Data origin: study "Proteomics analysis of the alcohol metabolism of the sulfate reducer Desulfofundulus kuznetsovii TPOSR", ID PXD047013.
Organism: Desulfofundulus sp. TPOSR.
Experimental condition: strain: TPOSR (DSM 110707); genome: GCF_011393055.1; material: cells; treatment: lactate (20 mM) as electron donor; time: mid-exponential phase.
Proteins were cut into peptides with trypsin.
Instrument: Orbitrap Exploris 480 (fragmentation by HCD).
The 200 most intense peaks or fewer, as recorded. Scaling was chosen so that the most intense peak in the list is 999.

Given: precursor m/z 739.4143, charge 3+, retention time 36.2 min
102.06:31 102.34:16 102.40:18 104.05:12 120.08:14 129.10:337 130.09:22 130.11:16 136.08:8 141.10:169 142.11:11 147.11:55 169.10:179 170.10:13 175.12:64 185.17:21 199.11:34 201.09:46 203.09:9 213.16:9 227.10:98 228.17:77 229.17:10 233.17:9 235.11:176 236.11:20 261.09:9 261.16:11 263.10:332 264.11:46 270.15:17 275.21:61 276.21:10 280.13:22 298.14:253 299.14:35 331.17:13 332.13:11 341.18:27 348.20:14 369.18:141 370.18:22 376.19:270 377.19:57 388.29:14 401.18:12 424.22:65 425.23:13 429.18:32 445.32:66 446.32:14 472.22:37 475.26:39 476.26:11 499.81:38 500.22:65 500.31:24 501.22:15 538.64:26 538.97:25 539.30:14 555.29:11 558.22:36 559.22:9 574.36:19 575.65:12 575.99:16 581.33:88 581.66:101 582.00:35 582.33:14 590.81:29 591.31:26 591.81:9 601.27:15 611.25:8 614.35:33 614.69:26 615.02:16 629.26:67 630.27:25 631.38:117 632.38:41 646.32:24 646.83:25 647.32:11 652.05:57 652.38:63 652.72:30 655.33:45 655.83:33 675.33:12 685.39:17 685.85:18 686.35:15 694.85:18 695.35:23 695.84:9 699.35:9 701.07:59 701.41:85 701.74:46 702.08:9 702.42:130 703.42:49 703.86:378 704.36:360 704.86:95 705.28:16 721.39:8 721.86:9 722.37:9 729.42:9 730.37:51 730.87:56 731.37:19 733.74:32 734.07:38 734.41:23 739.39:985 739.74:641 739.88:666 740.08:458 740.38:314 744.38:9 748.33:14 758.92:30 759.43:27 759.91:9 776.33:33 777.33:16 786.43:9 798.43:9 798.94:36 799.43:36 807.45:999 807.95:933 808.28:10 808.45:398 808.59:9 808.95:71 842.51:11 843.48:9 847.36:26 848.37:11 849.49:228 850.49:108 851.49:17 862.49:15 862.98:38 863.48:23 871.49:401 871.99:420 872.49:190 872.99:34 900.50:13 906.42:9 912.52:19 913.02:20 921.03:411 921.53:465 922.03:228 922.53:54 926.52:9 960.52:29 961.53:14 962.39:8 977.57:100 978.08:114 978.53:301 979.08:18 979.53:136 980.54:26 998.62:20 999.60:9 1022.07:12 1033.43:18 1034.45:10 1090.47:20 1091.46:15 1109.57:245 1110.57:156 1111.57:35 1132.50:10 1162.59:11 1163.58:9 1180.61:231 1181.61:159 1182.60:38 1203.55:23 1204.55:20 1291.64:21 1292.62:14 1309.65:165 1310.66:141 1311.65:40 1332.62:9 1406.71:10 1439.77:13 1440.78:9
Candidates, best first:
1) DFIVKPFQQDRLLQAIER (medium)
2) DFIVKPFQQDRILQAIER (very low)
Mass alone cannot separate the I and L versions.
What each peak is for the first candidate: 175.12 is y1+ +R; 842.51 is y7+; 998.62 is y8+ +R; 499.81 is y8++; 685.39 is y11++ +QQD; 758.92 is y12++ +F; 807.45 is y13++ +P; 871.49 is y14++ +K; 921.03 is y15++ +V; 614.35 is y15+++; 977.57 is y16++ +I; 652.05 is y16+++; 701.07 is y17+++ +F; 263.10 is b2+ +DF; 376.19 is b3+ +I; 475.26 is b4+ +V; 900.50 is b15++; 798.94 is y13-NH3++; 862.49 is y14-H2O++; 862.98 is y14-NH3++; 912.52 is y15-NH3++; 235.11 is a2+; 348.20 is a3+; 733.74 is precursor-NH3+++; 102.06 is imm. E; 120.08 is imm. F; 236.11 is a2+ 13C; 264.11 is b2+ 13C; 377.19 is b3+ 13C; 476.26 is b4+ 13C; 500.31 is y8++ 13C; 614.69 is y15+++ 13C; 615.02 is y15+++ 13C2; 652.38 is y16+++ 13C; 652.72 is y16+++ 13C2; 701.41 is y17+++ 13C; 701.74 is y17+++ 13C2; 702.08 is y17+++ 13C3; 734.07 is precursor-NH3+++ 13C; 734.41 is precursor-NH3+++ 13C2; 759.43 is y12++ 13C; 799.43 is y13-NH3++ 13C; 807.95 is y13++ 13C; 808.45 is y13++ 13C2; 808.95 is y13++ 13C3; 863.48 is y14-NH3++ 13C; 871.99 is y14++ 13C; 872.49 is y14++ 13C2; 872.99 is y14++ 13C3; 913.02 is y15-NH3++ 13C; 921.53 is y15++ 13C; 922.03 is y15++ 13C2; 922.53 is y15++ 13C3